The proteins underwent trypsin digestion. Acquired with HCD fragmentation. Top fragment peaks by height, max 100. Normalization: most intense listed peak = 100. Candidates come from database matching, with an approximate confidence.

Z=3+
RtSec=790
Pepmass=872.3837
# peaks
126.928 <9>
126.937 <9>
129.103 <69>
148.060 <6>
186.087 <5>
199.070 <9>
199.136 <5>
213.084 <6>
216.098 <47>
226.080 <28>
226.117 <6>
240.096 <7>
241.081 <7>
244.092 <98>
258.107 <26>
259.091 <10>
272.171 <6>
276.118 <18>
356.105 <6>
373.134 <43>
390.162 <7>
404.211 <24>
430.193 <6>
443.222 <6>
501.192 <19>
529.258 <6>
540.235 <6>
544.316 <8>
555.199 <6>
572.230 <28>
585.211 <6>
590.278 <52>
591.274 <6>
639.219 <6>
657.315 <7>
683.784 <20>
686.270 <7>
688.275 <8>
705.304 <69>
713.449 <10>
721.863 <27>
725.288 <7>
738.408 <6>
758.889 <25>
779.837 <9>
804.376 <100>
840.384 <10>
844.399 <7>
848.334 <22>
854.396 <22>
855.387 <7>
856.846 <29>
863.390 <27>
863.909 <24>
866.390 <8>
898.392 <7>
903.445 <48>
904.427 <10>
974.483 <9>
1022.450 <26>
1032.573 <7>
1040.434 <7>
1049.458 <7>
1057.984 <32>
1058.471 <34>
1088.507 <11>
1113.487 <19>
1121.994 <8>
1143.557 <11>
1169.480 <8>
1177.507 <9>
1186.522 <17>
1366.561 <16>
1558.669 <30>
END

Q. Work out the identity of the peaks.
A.
148.060	y1 +E
276.118	y2 +Q
404.211	y3 +K
590.278	y5 +GE
705.304	y6 +D
804.376	y7 +V
903.445	y8 +V
974.483	y9 +A
1088.507	y10 +N
1558.669	y14
779.837	y14++
1022.450	y18++
1057.984	y19++ +A
1121.994	y20++ +Q
1186.522	y21++ +E
244.092	b2 +NE
373.134	b3 +E
501.192	b4 +Q
572.230	b5 +A
686.270	b6 +N
856.846	b15++
258.107	y2-H2O
259.091	y2-NH3
688.275	y6-NH3
443.222	y8-H2O++
1049.458	y19-NH3++
1113.487	y20-NH3++
1177.507	y21-H2O++
226.080	b2-H2O
356.105	b3-NH3
555.199	b5-NH3
1040.434	b9-NH3
848.334	b15-NH3++
216.098	a2
866.390	precursor-H2O+++
186.087	internal AN
213.084	internal PD
430.193	internal DGEK
585.211	internal PDEEN

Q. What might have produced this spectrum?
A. NEEQANENKPDEENAVVDGEKQE (confidence 99%)

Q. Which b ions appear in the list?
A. b2, b3, b4, b5, b6 and b15.

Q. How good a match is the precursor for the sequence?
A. Error +1.0 ppm vs. calculated m/z 872.3828.

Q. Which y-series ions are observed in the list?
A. y1, y2, y3, y5, y6, y7, y8, y9, y10, y14, y18, y19, y20 and y21.

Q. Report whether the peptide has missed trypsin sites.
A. 1 missed, following K21.